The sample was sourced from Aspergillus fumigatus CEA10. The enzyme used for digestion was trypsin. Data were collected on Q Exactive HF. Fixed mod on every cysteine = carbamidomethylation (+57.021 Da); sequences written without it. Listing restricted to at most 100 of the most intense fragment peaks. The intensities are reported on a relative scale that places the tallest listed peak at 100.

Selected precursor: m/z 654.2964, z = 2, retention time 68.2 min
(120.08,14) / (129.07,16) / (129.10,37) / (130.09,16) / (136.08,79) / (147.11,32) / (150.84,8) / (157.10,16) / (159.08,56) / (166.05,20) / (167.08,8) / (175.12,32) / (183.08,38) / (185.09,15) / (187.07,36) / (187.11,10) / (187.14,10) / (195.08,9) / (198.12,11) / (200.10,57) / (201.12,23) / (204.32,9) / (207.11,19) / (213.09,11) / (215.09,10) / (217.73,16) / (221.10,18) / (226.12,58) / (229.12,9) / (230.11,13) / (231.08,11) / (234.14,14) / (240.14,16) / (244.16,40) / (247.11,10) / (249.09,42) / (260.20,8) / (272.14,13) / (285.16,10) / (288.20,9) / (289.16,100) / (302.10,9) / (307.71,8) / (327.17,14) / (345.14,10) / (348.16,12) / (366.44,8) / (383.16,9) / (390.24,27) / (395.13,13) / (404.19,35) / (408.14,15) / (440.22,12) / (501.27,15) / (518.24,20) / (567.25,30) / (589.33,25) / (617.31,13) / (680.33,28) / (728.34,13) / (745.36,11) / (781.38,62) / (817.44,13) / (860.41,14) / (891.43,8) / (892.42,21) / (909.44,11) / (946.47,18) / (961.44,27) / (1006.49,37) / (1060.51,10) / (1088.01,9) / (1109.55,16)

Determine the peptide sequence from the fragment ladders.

The neutral mass calculated from the precursor m/z 654.2964 and charge 2+ is 1306.578 Da.

The y ladder begins at 19.018 (water plus a proton) and is read from the C-terminus:
y1 175.12: +156.10 = R
y2 289.16: +114.04 = N
y3 404.19: +115.03 = D
y4 567.25: +163.06 = Y
y5 680.33: +113.08 = L/I
y6 781.38: +101.05 = T
y7 909.44: +128.06 = Q
y8 1006.49: +97.05 = P
From the last y ion to the whole peptide (MH+): 301.10 = perhaps D + W (order unknown)

Here is the b series, read from the N-terminus and starting from a proton (1.007):
b 187.07: +186.06 = perhaps W, or A + D, or E + G (order unknown)
b 302.10: +115.03 = D

From these steps alone: [186.06]DPQTLYDNR. Each L may be isoleucine.

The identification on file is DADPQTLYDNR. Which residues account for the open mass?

186.06 Da is DA, whose residues add up to 186.064.
Total: 1306.579 Da calculated, 1306.578 Da from the precursor.

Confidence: 99%
Identified fragments:
| m/z | ion |
|---|---|
| 289.16 | y2 |
| 136.08 | imm Y |
| 781.38 | y6 |
| 159.08 | a2 |
| 1006.49 | y8 |
| 187.07 | b2 |
| 404.19 | y3 |
| 175.12 | y1 |
| 567.25 | y4 |
| 680.33 | y5 |
| 892.42 | y7-NH3 |
| 327.17 | int PQT |
| 272.14 | y2-NH3 |
| 909.44 | y7 |
| 302.10 | b3 |
| 891.43 | y7-H2O |